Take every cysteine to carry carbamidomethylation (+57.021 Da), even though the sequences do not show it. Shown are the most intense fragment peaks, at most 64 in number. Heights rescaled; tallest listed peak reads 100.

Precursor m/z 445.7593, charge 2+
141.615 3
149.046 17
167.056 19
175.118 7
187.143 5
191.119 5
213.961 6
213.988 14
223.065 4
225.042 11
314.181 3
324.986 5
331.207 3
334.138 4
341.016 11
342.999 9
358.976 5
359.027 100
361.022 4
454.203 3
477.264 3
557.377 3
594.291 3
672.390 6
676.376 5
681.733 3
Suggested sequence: FADLLGVR, probability 0.90
Mods: none
Calculated monoisotopic mass: 889.5022 Da
Mass error: +2.1 ppm
Share of listed intensity explained: 10%
From protein: Uncharacterized protein Rv2003c (Rv2003c, P9WJZ5)
Residues: 111-118
Observed mass: 889.504 Da
Residues whose order the peaks leave open: F1-D3, G6-V7
Fragment assignments:
mz,ion
175.12,y1
331.21,y3
557.38,y5
334.14,b3
314.18,y3-NH3
191.12,a2

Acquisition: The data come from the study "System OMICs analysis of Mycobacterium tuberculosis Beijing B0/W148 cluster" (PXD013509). Organism(s): Mycobacterium tuberculosis. The sample: material: cells; medium: Middlebrook 7H9 with OADC; extract: whole-cell lysate, in-gel trypsin digest. Enzymatic digestion was performed using trypsin. Instrument: Q Exactive.